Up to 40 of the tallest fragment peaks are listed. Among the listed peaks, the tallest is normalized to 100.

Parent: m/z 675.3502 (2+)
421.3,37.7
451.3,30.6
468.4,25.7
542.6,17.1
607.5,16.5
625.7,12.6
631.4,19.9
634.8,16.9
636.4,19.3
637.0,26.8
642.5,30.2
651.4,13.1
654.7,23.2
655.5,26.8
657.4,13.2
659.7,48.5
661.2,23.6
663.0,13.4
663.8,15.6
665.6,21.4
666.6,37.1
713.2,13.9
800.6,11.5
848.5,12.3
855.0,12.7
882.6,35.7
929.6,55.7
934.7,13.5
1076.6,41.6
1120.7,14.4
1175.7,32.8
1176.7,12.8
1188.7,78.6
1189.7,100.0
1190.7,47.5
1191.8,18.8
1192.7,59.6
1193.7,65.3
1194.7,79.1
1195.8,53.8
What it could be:
  [+304.2071]-YSNMEFVR: 0.99
Molecular formula: C54[13C]7H93N13[15N]2O17S
Matched intensity: 24%
Source protein: Uncharacterized protein KIAA0930 (KIAA0930, Q6ICG6)
Position in protein: 237-244
Taxon: Homo sapiens
Observed mass: 1348.686 Da
Order not fixed by the main ion series: S2-M4
Interpreted peaks: 421.3 is y3, 468.4 is b1, 651.4 is b3-H2O, 666.6 is parent-H2O++, 800.6 is b4, 882.6 is y7, 929.6 is b5, 1076.6 is b6, 1175.7 is b7, 1176.7 is b7 M+1

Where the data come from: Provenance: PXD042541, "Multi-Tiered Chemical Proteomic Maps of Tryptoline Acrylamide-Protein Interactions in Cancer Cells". Sample organism: Homo sapiens. Experimental condition: strain: Ramos; material: cells. Protease used: trypsin. For these spectra the fragmentation method was CID. Fragment tolerance: 0.5 m/z.